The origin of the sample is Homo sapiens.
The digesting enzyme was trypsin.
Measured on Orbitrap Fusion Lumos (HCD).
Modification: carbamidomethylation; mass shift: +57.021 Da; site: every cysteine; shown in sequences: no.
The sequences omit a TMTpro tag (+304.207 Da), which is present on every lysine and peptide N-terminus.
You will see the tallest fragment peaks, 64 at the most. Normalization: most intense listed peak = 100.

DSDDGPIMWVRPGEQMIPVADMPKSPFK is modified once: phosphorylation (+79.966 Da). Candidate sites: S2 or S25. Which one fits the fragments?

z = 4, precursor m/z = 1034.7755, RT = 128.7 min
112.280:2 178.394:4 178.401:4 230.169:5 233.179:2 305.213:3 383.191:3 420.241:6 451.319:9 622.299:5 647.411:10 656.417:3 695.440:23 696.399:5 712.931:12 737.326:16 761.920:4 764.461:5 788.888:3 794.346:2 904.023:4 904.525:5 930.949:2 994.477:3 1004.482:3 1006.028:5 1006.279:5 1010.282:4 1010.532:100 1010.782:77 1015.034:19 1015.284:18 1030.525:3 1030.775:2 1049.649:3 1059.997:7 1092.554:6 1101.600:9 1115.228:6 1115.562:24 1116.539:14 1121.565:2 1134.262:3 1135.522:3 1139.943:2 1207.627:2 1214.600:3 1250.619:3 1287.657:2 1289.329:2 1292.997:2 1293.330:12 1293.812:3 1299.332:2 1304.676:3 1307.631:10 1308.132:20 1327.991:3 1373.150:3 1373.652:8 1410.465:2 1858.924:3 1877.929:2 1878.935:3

When tested against b4 at 737.326, b17²⁺ at 1116.539 and b21²⁺ at 1307.631, the placement at S25 holds and the placement at S2 does not. S25 bears the modification, and the peptide is DSDDGPIMWVRPGEQMIPVADMPKS[Phospho]PFK.

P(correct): 99%
Matched peaks: 305.213 (tag ion); 383.191 (internal DGPI); 420.241 (b1); 451.319 (y1); 622.299 (b3); 647.411 (y6-H3PO4²⁺); 695.440 (y3); 696.399 (y6²⁺); 712.931 (y7-H3PO4²⁺); 737.326 (b4); 761.920 (y7²⁺); 764.461 (y4-H3PO4); 788.888 (b11²⁺); 794.346 (b5); 904.023 (y11-H3PO4²⁺); 904.525 (y11-H3PO4²⁺+i); 994.477 (b15²⁺); 1004.482 (b7); 1010.282 (prec-H3PO4⁴⁺); 1030.525 (prec-NH3⁴⁺); 1030.775 (prec-NH3⁴⁺+i); 1059.997 (b16²⁺); 1116.539 (b17²⁺); 1135.522 (b8); 1214.600 (b19²⁺); 1293.812 (y6-H3PO4); 1307.631 (b21²⁺); 1308.132 (b21²⁺+i); 1373.150 (b22²⁺); 1373.652 (b22²⁺+i); 1858.924 (y27²⁺)